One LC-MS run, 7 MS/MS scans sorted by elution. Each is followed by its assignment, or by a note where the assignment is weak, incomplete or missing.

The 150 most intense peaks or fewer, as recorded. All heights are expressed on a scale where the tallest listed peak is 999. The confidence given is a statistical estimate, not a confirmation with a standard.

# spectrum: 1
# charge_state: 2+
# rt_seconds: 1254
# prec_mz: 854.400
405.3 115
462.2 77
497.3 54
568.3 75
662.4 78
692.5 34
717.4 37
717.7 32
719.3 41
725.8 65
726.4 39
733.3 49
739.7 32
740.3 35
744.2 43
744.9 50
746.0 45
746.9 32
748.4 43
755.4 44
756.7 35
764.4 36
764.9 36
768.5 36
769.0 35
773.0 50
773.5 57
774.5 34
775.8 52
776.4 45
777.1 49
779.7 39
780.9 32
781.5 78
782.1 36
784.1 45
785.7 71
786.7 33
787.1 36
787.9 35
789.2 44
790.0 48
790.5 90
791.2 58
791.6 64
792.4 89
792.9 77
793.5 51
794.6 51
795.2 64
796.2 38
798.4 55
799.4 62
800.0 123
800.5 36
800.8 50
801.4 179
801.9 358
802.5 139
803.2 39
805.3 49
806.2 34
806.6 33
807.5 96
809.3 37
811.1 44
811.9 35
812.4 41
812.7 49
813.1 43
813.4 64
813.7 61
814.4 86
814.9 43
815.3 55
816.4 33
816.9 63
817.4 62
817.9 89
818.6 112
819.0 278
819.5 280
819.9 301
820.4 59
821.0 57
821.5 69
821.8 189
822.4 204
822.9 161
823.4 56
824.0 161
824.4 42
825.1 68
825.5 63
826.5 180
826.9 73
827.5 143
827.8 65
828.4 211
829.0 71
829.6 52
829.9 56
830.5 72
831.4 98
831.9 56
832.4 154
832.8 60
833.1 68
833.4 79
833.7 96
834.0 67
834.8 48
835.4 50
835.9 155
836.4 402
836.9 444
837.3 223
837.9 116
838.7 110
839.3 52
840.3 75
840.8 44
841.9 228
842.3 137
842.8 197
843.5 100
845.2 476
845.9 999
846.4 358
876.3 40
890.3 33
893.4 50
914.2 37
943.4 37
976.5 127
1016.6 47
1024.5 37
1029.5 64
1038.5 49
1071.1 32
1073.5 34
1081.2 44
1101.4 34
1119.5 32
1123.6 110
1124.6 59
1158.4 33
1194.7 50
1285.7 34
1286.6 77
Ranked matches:
- QEQQAFKE(cam)AADTER - 0.50
- QEQQAFK(cam)EAADTER - 0.20
These differ only in where the modification sits.
Peaks accounted for for the first candidate: y3 (405.3) | b4-NH3 (497.3) | b5-NH3 (568.3) | y6 (662.4) | y13^2 (790.5) | y7-NH3 (831.4) | b7-H2O (842.3) | precursor-H2O^2 (845.2) | y8 (976.5) | b8-NH3 (1029.5) | y9 (1123.6) | y9+i (1124.6) | y10 (1194.7) | b11-NH3 (1286.6)

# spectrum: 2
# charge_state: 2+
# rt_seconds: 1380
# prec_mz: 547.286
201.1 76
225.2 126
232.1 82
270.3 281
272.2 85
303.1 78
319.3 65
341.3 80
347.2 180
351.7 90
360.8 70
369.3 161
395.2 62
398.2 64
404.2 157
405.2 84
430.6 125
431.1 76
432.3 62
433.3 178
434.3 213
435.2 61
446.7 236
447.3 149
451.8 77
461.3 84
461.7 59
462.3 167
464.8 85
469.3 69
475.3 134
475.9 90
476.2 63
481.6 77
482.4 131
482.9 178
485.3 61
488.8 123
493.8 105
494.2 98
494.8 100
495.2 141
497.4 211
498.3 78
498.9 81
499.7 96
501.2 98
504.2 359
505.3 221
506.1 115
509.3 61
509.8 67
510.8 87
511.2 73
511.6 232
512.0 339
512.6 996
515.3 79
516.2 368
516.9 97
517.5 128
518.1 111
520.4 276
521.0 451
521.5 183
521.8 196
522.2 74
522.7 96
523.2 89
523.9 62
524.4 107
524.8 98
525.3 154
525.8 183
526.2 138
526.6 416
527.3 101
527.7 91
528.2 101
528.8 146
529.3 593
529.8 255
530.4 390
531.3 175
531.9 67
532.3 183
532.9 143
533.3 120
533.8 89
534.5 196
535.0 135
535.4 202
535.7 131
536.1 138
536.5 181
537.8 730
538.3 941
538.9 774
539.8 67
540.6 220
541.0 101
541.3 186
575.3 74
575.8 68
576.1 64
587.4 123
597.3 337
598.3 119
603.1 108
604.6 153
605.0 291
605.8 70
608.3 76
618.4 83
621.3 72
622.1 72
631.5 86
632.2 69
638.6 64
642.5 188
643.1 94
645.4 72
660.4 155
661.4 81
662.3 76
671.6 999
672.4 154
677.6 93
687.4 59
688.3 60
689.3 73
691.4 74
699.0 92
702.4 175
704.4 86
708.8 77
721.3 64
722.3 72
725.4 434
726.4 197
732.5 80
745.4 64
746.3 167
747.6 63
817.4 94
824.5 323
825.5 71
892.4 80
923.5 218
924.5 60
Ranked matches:
- VAVVQYSD(cam)R - 0.65
Peaks accounted for: b3 (270.3) | y2 (347.2) | b4 (369.3) | y3 (434.3) | y3+i (435.2) | a5 (469.3) | b5 (497.4) | b5+i (498.3) | precursor-H2O^2 (538.3) | y4 (597.3) | y4+i (598.3) | b6 (660.4) | b6+i (661.4) | y5 (725.4) | y5+i (726.4) | y6 (824.5) | y6+i (825.5) | y7 (923.5) | y7+i (924.5)

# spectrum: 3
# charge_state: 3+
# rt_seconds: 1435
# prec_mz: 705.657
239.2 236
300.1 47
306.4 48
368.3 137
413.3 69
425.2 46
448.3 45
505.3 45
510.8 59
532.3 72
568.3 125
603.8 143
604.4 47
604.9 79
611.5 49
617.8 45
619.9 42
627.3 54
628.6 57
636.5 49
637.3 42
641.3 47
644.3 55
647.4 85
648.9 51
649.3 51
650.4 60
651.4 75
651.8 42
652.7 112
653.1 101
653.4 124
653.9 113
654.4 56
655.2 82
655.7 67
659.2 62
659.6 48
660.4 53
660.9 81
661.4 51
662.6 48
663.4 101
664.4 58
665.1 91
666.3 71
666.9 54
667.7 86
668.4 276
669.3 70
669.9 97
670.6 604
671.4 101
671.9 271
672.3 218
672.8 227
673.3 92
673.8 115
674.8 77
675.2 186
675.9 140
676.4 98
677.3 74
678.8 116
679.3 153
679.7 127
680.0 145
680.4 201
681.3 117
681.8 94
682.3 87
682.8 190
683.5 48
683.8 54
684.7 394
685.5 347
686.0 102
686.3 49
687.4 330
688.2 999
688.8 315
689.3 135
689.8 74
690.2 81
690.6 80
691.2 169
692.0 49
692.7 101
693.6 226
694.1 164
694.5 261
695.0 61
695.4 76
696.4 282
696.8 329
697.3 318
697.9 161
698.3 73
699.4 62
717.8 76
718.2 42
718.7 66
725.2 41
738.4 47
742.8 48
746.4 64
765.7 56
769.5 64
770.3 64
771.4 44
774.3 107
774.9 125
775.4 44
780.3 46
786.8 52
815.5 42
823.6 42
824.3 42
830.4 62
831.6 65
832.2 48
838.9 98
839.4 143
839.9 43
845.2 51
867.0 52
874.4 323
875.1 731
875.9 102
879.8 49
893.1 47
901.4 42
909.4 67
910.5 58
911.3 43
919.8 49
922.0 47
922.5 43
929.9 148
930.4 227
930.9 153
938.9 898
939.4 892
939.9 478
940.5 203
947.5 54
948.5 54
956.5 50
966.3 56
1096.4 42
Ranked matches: unidentified

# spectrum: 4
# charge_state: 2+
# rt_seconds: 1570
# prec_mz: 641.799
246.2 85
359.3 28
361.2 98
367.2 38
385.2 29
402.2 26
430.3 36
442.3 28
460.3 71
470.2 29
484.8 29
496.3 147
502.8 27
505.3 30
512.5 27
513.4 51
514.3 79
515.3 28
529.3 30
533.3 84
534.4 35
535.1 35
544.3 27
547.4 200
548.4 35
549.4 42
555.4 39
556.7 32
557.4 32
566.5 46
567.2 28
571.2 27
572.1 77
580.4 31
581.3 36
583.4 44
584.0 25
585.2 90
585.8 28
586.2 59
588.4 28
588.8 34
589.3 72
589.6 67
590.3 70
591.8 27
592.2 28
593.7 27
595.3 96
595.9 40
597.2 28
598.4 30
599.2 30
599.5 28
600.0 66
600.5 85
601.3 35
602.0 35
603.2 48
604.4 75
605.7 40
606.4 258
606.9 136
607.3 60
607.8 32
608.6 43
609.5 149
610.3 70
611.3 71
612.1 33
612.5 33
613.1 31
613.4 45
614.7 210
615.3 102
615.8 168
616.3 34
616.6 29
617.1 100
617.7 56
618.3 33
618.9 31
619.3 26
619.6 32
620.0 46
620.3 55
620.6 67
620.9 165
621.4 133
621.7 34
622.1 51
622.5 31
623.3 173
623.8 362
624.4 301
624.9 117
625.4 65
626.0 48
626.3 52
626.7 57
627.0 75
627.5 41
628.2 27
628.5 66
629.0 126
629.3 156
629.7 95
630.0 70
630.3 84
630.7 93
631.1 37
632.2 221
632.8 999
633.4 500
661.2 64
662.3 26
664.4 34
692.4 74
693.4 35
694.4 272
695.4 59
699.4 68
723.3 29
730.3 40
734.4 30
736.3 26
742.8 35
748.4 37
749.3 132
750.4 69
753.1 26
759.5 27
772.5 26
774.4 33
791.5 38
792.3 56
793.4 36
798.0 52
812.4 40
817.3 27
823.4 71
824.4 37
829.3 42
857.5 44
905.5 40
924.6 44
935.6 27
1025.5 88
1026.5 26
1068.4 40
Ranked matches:
- E(cam)ATTEFSVDAR - 0.45
- (cam)-EATTEFSVDAR - 0.25
These differ only in where the modification sits.
Peaks accounted for for the first candidate: y2 (246.2) | y3 (361.2) | y5 (547.4) | y5+i (548.4) | b5 (589.3) | precursor-H2O^2 (632.8) | y6 (694.4) | y6+i (695.4) | y9 (1025.5) | y9+i (1026.5)

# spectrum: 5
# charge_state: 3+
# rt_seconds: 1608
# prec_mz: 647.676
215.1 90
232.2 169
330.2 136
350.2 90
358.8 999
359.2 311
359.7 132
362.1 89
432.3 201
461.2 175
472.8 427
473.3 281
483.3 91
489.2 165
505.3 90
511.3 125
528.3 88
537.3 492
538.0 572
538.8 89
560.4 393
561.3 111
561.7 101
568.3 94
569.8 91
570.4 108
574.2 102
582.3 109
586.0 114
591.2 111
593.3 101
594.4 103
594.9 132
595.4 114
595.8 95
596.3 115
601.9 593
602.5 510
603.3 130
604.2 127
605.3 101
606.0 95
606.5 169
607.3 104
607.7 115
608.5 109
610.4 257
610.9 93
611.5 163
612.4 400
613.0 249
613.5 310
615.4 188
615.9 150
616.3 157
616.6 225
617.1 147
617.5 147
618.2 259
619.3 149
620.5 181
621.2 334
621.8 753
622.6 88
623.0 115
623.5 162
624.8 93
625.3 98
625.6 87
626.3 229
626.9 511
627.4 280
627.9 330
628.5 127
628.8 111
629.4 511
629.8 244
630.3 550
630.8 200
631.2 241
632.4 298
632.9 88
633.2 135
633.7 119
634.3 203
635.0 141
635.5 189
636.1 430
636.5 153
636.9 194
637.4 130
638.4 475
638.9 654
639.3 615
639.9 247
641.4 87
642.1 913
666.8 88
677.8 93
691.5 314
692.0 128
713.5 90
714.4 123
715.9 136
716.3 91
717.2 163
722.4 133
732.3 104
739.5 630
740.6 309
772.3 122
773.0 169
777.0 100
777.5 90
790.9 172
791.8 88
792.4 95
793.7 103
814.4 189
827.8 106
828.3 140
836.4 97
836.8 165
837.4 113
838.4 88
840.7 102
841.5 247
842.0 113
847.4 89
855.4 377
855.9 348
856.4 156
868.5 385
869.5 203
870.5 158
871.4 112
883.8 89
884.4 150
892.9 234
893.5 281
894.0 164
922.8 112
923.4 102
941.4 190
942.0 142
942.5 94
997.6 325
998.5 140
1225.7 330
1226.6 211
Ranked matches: not identified

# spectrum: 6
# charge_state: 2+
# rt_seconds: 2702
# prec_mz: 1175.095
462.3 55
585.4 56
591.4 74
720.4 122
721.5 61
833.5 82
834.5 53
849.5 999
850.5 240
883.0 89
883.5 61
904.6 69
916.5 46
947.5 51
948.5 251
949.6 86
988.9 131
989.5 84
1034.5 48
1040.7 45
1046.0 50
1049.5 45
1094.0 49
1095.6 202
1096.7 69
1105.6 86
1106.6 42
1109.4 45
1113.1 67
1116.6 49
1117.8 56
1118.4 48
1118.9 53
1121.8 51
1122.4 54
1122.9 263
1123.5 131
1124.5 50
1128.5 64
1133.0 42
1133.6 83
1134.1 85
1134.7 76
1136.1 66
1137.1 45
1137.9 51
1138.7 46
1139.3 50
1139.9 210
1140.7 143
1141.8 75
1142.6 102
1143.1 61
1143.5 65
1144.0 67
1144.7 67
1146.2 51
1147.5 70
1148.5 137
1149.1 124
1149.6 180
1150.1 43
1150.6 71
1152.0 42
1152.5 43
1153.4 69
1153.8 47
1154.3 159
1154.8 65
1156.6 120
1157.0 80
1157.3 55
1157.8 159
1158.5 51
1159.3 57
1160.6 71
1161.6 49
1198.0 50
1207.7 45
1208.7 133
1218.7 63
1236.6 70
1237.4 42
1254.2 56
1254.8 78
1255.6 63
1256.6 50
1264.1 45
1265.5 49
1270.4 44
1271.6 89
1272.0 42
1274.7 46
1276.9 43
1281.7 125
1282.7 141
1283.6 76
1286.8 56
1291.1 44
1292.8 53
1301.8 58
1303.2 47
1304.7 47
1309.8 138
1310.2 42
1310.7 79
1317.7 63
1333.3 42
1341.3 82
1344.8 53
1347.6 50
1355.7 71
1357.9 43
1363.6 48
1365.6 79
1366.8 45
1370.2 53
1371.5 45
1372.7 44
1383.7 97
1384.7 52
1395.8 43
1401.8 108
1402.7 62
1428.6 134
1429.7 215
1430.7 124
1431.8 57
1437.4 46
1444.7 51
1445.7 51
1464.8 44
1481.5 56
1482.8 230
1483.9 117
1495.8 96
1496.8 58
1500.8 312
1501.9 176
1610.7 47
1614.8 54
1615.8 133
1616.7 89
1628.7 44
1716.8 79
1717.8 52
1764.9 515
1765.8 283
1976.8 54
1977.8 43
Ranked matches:
- ELLTQPGDWTLFVPTND(cam)AFK - 0.35
Peaks accounted for: b5 (585.4) | y7 (849.5) | y7+i (850.5) | y15^2 (883.0) | y8 (948.5) | y8+i (949.6) | b9 (1040.7) | y9 (1095.6) | y9+i (1096.7) | y10 (1208.7) | b11-H2O (1236.6) | b11 (1254.8) | b11+i (1255.6) | y11 (1309.8) | b12-H2O (1383.7) | b12 (1401.8) | b12+i (1402.7) | b13-H2O (1482.8) | b13-H2O+i (1483.9) | y12 (1495.8) | y12+i (1496.8) | b13 (1500.8) | b13+i (1501.9) | y15 (1764.9) | y15+i (1765.8)

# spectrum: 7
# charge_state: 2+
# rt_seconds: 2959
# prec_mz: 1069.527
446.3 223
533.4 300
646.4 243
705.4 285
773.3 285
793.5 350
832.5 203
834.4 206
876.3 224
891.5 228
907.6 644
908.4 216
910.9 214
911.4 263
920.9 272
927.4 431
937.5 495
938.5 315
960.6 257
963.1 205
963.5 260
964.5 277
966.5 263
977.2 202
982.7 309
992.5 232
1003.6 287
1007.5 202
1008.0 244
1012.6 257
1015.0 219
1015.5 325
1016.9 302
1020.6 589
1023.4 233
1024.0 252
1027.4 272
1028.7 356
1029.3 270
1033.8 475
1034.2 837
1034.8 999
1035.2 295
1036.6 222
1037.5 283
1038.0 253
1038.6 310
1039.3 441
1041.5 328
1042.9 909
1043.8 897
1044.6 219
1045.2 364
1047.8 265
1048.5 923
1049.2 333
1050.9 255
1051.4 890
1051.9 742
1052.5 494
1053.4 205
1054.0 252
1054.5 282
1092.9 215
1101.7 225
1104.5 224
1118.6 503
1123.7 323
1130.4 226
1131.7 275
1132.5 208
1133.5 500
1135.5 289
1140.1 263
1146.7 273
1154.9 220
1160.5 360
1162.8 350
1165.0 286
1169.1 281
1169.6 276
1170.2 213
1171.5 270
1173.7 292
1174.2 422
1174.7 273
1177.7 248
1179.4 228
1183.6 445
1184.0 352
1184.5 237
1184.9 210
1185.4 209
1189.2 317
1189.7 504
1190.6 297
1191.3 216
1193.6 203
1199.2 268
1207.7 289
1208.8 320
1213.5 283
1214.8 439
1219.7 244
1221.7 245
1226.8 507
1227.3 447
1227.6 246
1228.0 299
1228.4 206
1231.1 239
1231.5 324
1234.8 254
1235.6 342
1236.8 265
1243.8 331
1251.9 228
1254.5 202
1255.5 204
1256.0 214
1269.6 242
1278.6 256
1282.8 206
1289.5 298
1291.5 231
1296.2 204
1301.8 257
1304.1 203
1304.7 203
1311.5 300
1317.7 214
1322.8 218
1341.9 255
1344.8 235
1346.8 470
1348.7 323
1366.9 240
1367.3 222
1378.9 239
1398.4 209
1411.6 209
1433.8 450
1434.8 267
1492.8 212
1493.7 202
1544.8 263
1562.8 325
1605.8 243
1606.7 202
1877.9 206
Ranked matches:
- (cam)-NQLYESYYLNFISAISR - 0.45
- NQLYE(cam)SYYLNFISAISR - 0.10
These differ only in where the modification sits.
Peaks accounted for for the first candidate: y4 (446.3) | y5 (533.4) | y6 (646.4) | b5 (705.4) | y7 (793.5) | y8 (907.6) | b7-H2O (937.5) | b7-H2O+i (938.5) | y9-NH3 (1003.6) | y9 (1020.6) | b8 (1118.6) | y10 (1183.6) | b9 (1231.5) | y11 (1346.8) | y12 (1433.8) | y12+i (1434.8) | b11 (1492.8) | b11+i (1493.7) | y13-H2O (1544.8) | y13 (1562.8) | b12 (1605.8) | b12+i (1606.7)

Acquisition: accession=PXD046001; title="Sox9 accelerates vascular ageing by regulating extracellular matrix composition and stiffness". Biological source: Homo sapiens. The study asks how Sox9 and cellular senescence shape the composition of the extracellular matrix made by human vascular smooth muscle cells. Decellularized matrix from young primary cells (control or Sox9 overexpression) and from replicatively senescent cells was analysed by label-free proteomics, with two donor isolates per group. Digestion was done with trypsin. What were the spectra measured on? Orbitrap Fusion Lumos. Fragment tolerance: 0.5 m/z.